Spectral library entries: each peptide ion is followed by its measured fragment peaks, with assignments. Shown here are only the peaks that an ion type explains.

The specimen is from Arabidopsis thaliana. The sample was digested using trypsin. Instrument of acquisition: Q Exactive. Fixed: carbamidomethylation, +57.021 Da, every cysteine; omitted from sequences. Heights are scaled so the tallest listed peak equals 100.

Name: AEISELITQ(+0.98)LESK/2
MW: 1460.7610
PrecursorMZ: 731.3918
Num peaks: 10
476.28 15 y4+
512.24 7 b5-H2O+
530.24 7 b5+
643.34 4 b6+
706.37 40 y6+
819.45 42 y7+
932.54 36 y8+
1061.58 26 y9+
1148.61 100 y10+
1261.69 28 y11+
Confidence: 0.95